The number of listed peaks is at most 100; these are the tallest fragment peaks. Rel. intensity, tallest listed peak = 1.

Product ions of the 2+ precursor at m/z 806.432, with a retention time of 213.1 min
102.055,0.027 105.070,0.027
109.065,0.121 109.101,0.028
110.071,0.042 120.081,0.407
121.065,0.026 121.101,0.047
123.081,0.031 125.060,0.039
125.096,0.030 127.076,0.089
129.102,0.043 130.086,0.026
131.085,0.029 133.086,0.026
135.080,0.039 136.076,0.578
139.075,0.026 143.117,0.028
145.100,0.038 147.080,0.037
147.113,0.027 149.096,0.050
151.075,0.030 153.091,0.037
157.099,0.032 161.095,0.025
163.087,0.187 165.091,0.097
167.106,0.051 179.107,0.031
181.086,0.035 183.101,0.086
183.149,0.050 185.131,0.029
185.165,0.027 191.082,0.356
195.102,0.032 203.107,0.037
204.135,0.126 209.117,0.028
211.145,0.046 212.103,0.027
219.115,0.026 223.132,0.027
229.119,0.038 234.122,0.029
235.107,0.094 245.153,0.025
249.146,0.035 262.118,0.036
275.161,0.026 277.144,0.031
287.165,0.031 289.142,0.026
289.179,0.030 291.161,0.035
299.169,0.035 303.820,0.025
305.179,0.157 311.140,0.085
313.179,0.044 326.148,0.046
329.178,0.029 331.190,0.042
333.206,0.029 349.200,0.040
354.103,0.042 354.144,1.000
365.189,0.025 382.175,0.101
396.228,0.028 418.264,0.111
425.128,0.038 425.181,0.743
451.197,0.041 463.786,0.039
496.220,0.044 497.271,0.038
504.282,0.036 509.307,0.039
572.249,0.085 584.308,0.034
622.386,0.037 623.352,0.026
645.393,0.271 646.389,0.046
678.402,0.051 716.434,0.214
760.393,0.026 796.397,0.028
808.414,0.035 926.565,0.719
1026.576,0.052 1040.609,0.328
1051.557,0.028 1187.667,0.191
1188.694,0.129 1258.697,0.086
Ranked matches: {"(carb)-FYAFNPLAGGLLTGK": "secure"}
Modifications: carbamylation on the N-terminus; Formula: C77H114N18O20; Calculated mass: 1610.8457 Da; Intensity explained: 70%; Backbone bonds with an ion: 11 of 14; Protein: Aldo-keto reductase family 7 member A3 (AKR7A3, O95154); Location: 194-208; Organism: Homo sapiens; Observed mass: 1610.849 Da
Ion assignments:
147.113: y1+
204.135: y2+
305.179: y3+
418.264: y4+
645.393: y7+
716.434: y8+
926.565: y10+
463.786: y10++
1040.609: y11+
1187.667: y12+
1258.697: y13+
191.082: b1+
354.144: b2+
425.181: b3+
572.249: b4+
129.102: y1-H2O+
130.086: y1-NH3+
163.087: a1+
326.148: a2+
183.149: int PL-CO
211.145: int PL
212.103: int NP
234.122: int FN-CO
235.107: int YA
262.118: int FN
299.169: int LAGG
382.175: int YAF
496.220: int YAFN
509.307: int PLAGGL
120.081: immonium F
136.076: immonium Y

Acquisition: The origin of the sample is Homo sapiens. Experimental condition: material: breast tumour tissue (FFPE) spiked with super-SILAC mix. Protease for the digest: trypsin. Fragmentation type: HCD.